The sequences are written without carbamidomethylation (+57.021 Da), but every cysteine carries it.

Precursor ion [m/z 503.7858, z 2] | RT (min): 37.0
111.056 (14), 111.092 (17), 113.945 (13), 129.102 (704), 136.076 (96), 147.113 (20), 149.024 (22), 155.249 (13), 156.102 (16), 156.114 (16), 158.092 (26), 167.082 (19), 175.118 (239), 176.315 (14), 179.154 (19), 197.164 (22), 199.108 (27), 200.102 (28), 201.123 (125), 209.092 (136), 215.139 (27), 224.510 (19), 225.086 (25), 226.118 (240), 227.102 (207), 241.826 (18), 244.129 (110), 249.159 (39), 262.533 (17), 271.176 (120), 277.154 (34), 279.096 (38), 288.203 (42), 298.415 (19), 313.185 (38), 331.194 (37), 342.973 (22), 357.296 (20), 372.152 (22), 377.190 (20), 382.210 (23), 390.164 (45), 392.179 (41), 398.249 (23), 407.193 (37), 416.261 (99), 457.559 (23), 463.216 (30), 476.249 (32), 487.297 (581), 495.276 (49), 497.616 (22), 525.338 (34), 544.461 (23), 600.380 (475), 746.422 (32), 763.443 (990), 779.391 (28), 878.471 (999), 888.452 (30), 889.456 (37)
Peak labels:
175.12: y1 +R
288.20: y2 +I
416.26: y3 +Q
487.30: y4 +A
600.38: y5 +L
763.44: y6 +Y
878.47: y7 +D
244.13: b2 +KD
407.19: b3 +Y
158.09: y1-NH3
271.18: y2-NH3
398.25: y3-H2O
746.42: y6-NH3
226.12: b2-H2O
227.10: b2-NH3
390.16: b3-NH3
495.28: precursor-NH3 2+
200.10: internal AQ
249.16: internal YL-CO
277.15: internal YL
279.10: internal DY
313.19: internal LAQ
392.18: internal DYL
463.22: internal DYLA
476.25: internal YLAQ
136.08: immonium Y
Ranked matches:
1. KDYLAQIR [confident, 99%]
Formula: C45H75N13O13
Error: -3.7 ppm
Bonds covered: 7 of 7
Source protein: Ras association domain-containing protein 8 (RASSF8, Q8NHQ8)
Species: Homo sapiens

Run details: Sample source (organism): Homo sapiens. Precursors were fragmented using HCD.